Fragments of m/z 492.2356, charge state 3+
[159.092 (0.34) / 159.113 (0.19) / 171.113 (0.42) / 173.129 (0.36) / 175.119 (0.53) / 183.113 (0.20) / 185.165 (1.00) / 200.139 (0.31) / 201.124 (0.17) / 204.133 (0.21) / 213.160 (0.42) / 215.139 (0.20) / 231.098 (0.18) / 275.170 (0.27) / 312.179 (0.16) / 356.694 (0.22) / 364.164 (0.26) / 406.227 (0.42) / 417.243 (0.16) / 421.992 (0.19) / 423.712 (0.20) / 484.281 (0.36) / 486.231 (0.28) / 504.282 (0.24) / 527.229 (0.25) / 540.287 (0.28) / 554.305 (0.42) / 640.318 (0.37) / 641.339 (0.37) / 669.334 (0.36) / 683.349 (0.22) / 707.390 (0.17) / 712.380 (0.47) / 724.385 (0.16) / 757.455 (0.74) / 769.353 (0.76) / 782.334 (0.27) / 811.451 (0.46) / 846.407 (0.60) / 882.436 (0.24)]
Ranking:
- QDAQSVYEHLER: 90%
Mods: none; Molecular formula: C62H95N19O23; Matched intensity: 18%; Cleavages seen: 5 of 11; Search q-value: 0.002; Protein's organism: Aquifex aeolicus; Precursor neutral mass: 1473.685 Da
Ions assigned:
- 175.119: y1
- 417.243: y3
- 423.712: y6²⁺
- 486.231: p-H2O³⁺
- 554.305: y4
- 683.349: y5
- 846.407: y6

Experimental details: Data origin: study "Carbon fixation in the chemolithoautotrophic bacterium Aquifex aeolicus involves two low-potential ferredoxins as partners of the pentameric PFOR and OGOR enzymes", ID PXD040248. The sample comes from Aquifex aeolicus. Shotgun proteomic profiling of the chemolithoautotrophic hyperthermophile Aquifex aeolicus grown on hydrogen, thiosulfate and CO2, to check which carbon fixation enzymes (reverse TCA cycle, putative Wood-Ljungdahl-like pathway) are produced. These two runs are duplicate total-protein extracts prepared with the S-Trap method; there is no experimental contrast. Protein cleavage by trypsin. Measured on Q Exactive (HCD).